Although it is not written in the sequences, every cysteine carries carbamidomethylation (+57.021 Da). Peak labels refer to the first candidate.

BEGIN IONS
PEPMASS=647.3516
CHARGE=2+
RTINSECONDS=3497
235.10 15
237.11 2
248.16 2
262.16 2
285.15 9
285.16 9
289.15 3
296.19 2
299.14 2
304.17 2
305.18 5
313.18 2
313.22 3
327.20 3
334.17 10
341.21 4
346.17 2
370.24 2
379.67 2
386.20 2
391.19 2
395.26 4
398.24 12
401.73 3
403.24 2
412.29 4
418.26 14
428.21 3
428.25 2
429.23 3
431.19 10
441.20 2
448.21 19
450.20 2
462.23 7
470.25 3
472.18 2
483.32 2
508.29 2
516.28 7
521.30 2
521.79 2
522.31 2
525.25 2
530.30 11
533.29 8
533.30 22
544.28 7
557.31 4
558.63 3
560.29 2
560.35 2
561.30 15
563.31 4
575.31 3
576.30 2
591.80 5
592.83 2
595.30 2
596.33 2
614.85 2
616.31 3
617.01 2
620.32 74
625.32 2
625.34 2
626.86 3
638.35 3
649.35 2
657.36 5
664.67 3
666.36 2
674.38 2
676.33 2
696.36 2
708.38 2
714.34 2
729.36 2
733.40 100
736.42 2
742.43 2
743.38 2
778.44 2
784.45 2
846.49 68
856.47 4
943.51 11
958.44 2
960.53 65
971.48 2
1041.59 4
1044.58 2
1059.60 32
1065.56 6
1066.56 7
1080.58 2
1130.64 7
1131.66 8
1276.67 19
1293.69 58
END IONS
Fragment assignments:
733.40,y(7)
620.32,y(6)
846.49,y(8)
960.53,y(9)
1293.69,prec
1059.60,y(10)
533.30,a(5)
448.21,b(4)
561.30,b(5)
418.26,y(4)
398.24,int(AVNL)
943.51,y(9)-NH3
530.30,y(10)++
334.17,b(3)
431.19,b(4)-NH3
285.16,int(AVN)
533.29,y(5)
1130.64,y(11)
544.28,b(5)-NH3
305.18,y(3)
657.36,b(6)-NH3
1041.59,y(10)-H2O
557.31,y(11)-NH3++
327.20,int(VNL)
638.35,prec-H2O++
428.25,int(NLLS)
521.30,y(10)-H2O++
674.38,b(6)
521.79,y(10)-NH3++
248.16,y(2)
Interpretation: YAVNLLSDLGTK
Reliability: 99%
Mods: none
Precursor mass error: -6.9 ppm
Bonds covered: 10 of 11
Residues the ladder does not order: T11-K12

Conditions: For digestion, trypsin was used.